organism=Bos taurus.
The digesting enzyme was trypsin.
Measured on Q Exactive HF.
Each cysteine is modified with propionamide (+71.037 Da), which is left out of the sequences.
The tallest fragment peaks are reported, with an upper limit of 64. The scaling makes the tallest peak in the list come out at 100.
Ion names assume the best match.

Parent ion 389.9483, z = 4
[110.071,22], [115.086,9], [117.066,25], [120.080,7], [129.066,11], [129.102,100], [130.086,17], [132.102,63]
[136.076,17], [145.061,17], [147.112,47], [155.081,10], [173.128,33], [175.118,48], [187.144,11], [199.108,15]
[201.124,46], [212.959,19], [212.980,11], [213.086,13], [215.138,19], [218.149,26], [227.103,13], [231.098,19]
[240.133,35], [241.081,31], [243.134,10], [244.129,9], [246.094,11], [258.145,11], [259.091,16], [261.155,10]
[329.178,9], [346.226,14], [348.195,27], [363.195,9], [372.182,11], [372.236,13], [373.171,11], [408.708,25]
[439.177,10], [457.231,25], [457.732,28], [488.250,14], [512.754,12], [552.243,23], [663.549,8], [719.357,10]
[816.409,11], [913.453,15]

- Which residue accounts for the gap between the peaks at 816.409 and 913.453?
  A gap of 97.044 fits proline (P), residue mass 97.053.

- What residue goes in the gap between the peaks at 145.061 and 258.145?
  The spacing comes out at 113.084. That corresponds to leucine or isoleucine (L/I), residue mass 113.084.

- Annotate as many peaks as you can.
  147.112 y1 +K, 218.149 y2 +A, 719.357 y6, 816.409 y7 +P, 408.708 y7(2+), 913.453 y8 +P, 457.231 y8(2+), 145.061 b2 +GS, 258.145 b3 +L, 129.102 y1-H2O, 130.086 y1-NH3, 201.124 y2-NH3, 329.178 y3-H2O, 512.754 y9-H2O(2+), 240.133 b3-H2O, 117.066 a2, 373.171 EDK internal, 457.732 y8(2+)+i

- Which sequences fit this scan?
  GSLEKEPPEDKEAK (confidence 90%)

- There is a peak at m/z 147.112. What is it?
  The ion y1 accounts for m/z 147.112: the last residue (K), charge 1+.

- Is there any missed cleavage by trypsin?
  2, C-terminal to K5 and K11.